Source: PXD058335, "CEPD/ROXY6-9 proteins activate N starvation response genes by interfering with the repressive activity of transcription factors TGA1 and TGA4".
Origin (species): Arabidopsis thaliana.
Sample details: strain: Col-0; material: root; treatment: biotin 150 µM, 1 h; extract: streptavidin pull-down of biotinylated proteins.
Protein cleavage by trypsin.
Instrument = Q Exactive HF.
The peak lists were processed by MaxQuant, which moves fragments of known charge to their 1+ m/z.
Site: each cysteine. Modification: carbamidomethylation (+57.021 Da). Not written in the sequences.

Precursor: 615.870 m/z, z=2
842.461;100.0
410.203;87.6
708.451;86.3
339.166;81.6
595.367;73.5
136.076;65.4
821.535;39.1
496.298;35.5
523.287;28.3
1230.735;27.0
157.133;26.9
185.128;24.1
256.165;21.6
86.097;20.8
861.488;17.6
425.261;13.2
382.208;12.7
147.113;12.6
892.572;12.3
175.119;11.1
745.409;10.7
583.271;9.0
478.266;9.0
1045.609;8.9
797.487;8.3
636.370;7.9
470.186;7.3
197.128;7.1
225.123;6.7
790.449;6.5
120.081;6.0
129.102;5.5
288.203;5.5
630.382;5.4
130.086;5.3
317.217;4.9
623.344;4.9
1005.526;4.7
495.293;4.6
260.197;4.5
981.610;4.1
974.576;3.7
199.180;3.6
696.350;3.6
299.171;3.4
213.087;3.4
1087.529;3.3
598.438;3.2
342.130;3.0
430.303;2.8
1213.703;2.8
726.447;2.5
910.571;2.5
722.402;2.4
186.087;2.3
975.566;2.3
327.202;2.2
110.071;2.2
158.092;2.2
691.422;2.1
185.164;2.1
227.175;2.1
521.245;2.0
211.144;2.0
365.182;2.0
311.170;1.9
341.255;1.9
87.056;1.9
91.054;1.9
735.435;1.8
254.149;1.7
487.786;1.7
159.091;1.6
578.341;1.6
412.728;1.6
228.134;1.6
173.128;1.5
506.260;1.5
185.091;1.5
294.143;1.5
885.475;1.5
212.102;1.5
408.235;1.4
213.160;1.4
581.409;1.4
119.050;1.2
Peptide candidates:
- [Gln->pyro-Glu]-QLNALIVAHLR [confident]
PTMs: cyclisation to pyroglutamate on the N-terminus; Formula: C56H95N17O14; Monoisotopic mass: 1229.7244 Da; Intensity explained: 63%; Bonds covered: 9 of 10; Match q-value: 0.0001; Neutral mass: 1229.725 Da; Stretches of unproven order: Q1-L2
Annotation: {"b4": 410.203, "y6": 708.451, "b3": 339.166, "y5": 595.367, "y7": 821.535, "y4": 496.298, "b5": 523.287, "prec": 1230.735, "int(AL-CO)": 157.133, "int(AL)": 185.128, "L/I immonium": 86.097, "y3": 425.261, "a4": 382.208, "y8": 892.572, "y1": 175.119, "b6": 636.370, "a2": 197.128, "b2": 225.123, "y2": 288.203, "y9-NH3^2": 495.293, "int(LI-CO)": 199.180, "int(LNA)": 299.171, "int(NA)": 186.087, "H immonium": 110.071, "y1-NH3": 158.092, "y6-NH3": 691.422, "int(IV-CO)": 185.164, "int(LI)": 227.175, "a3": 311.170, "N immonium": 87.056, "b7": 735.435, "y5-NH3": 578.341, "int(LN)": 228.134, "b5-NH3": 506.260, "y3-NH3": 408.235, "int(IV)": 213.160}